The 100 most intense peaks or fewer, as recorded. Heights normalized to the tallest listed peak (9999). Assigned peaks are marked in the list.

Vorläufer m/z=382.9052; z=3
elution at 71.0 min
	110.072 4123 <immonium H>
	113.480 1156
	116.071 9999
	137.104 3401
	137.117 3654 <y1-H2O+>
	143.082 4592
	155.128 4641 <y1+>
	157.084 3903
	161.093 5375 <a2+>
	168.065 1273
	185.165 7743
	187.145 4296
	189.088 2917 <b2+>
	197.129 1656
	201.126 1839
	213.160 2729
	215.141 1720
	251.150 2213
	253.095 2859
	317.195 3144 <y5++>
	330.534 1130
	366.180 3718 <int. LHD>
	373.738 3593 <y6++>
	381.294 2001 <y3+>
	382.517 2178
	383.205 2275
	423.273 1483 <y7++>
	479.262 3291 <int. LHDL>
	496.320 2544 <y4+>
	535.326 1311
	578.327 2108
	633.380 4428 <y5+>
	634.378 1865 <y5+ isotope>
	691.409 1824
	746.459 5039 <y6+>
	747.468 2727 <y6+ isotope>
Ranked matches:
1. STLVLHDLLK[Label:13C(6)15N(2)] | 0.99
Modifications: a heavy SILAC label on K10
Chemical formula: C46[13C]6H91N11[15N]2O15
Monoisotopic mass: 1145.6900 Da
Mass error: +3.3 ppm
Intensity explained: 48%
Precursor neutral mass: 1145.694 Da

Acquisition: Organism(s): Homo sapiens. Quantitative proteomic characterization of stomach (gastric) cancer cell lines using a SILAC-labelled reference proteome as an internal standard. Several gastric cancer cell lines (SNU-1, SNU-5, SNU-16, MKN-45, MKN-74) were analysed with replicates and peptide fractionation. Digestion protease: trypsin. For these measurements the instrument was Q Exactive and fragmentation was done by HCD.